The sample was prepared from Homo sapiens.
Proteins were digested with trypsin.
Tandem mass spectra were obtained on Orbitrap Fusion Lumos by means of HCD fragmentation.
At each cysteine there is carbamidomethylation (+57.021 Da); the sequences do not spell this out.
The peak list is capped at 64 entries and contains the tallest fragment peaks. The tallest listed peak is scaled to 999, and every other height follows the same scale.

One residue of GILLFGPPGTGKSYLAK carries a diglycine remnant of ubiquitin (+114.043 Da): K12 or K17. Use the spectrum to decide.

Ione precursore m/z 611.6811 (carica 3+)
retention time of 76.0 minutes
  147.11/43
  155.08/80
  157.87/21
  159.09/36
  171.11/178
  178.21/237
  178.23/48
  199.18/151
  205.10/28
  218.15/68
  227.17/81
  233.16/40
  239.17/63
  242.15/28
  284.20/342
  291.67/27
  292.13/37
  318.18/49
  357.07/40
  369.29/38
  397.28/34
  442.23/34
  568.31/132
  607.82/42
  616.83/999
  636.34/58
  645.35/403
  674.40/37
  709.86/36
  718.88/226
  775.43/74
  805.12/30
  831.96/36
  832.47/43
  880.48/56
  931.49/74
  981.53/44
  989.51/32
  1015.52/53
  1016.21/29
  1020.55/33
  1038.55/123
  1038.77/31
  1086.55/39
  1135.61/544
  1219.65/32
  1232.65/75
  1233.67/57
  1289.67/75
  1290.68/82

The evidence from y1 at 147.11 and y2 at 218.15 fits K12 and not K17. So it is K12: GILLFGPPGTGK(gg)SYLAK.

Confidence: very likely
Assigned peaks:
* 147.11 = y1
* 155.08 = GP internal
* 171.11 = b2
* 199.18 = IL-CO internal
* 205.10 = FG internal
* 218.15 = y2
* 227.17 = IL internal
* 284.20 = b3
* 318.18 = LFG internal
* 369.29 = a4
* 397.28 = b4
* 568.31 = y10 2+
* 607.82 = y11-H2O 2+
* 616.83 = y11 2+
* 636.34 = y12-H2O 2+
* 645.35 = y12 2+
* 709.86 = y13-H2O 2+
* 718.88 = y13 2+
* 775.43 = y14 2+
* 831.96 = y15 2+
* 832.47 = y15 2+ iso1
* 880.48 = y7
* 981.53 = y8
* 1020.55 = y9-H2O
* 1038.55 = y9
* 1135.61 = y10
* 1232.65 = y11
* 1289.67 = y12
* 1290.68 = y12 iso1